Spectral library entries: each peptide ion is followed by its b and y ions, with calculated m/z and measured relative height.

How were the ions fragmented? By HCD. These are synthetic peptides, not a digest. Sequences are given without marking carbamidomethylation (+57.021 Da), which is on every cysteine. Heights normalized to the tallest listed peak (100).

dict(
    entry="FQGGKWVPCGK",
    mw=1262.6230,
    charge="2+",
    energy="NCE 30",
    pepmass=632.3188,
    mz=[461.218,988.503,276.134,803.420,746.365,558.785,560.286,204.134,364.165,494.755,704.352,147.113,931.482,333.156,518.272,1060.503,874.460,390.177,1117.525,1116.562],
    intensity=[100,40,23,23,13,12,12,11,10,10,6,5,5,4,4,4,3,2,2,1],
    annotation=["y4","y9","b2","b7","y6","y10^2+","y5","y2","y3","y9^2+","b6","y1","y8","b3","b5","b9","y7","b4","b10","y10"]
)

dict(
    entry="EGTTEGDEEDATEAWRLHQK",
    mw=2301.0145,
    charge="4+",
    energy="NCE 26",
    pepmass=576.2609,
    mz=[677.847,742.368,584.815,620.333,534.291,690.258,806.889,469.770,819.300,595.611,518.209,892.914,288.119,389.167,864.403,147.113,187.071,275.171,434.251,452.234,575.231,638.626,1063.370],
    intensity=[100,47,45,39,16,12,12,8,8,7,5,5,4,4,4,3,3,3,3,3,3,3,3],
    annotation=["y11^2+","y12^2+","y9^2+","y10^2+","y8^2+","b7","y13^2+","y7^2+","b8","y15^3+","b5","y15^2+","b3","b4","y14^2+","y1","b2","y2","y6^2+","y11^3+","b6","y16^3+","b10"]
)

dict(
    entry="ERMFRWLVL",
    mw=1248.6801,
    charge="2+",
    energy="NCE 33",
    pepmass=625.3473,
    mz=[560.826,964.544,559.800,360.684,231.170,510.266,833.503,286.151,132.102,453.724,564.260,720.361,417.191,686.435],
    intensity=[100,42,38,24,21,19,15,13,11,8,5,5,4,3],
    annotation=["y8^2+","y7","b8^2+","b5^2+","y2","b7^2+","y6","b2","y1","b6^2+","b4","b5","b3","y5"]
)

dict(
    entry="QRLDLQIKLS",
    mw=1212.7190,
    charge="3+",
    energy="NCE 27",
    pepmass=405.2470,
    mz=[513.278,626.362,460.313,347.229,257.143,588.372,106.050,754.421,867.505,219.134,313.685,554.846,285.167,377.714,230.660,294.689,398.251,543.338,701.456,351.231],
    intensity=[100,40,38,24,13,13,12,11,7,5,5,5,3,3,2,2,2,2,2,1],
    annotation=["b4","b5","y4","y3","b4^2+","y5","y1","b6","b7","y2","b5^2+","b9^2+","b2","b6^2+","y4^2+","y5^2+","b3","y9^2+","y6","y6^2+"]
)

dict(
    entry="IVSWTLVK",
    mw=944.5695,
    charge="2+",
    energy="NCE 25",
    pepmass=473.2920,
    mz=[733.424,213.160,832.493,646.392,460.313,587.319,147.113,246.181,300.192,359.265],
    intensity=[100,29,16,5,3,3,2,2,2,1],
    annotation=["y6","b2","y7","y5","y4","b5","y1","y2","b3","y3"]
)

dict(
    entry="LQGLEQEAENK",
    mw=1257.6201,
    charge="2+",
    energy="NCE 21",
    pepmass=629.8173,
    mz=[1017.485,242.150,573.275,847.379,718.337,299.171,261.156,412.255,960.463,390.198,461.235,590.278,998.479,541.298,798.399,869.436,147.113,509.246,669.357,1112.522],
    intensity=[100,55,27,23,12,9,8,8,7,6,6,6,6,5,4,4,3,2,2,2],
    annotation=["y9","b2","y10^2+","y7","y6","b3","y2","b4","y8","y3","y4","y5","b9","b5","b7","b8","y1","y9^2+","b6","b10"]
)

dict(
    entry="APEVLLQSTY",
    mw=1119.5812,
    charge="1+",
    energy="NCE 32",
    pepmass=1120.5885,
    mz=[510.292,397.208,298.140,623.376,751.435,169.097,498.219,838.467,611.304,182.081],
    intensity=[100,81,60,49,23,10,8,6,5,4],
    annotation=["b5","b4","b3","b6","b7","b2","y4","b8","y5","y1"]
)

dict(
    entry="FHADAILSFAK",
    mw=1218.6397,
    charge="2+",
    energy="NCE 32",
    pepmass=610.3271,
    mz=[285.135,935.520,536.793,864.483,356.172,452.250,218.150,147.113,565.334,655.320,749.456,365.218,542.236,855.436,471.199,678.419,768.404,1073.542,1002.504,428.222,1072.579],
    intensity=[100,78,75,23,17,17,14,13,12,11,11,10,7,6,5,5,5,3,2,1,1],
    annotation=["b2","y9","y10^2+","y8","b3","y4","y2","y1","y5","b6","y7","y3","b5","b8","b4","y6","b7","b10","b9","b8^2+","y10"]
)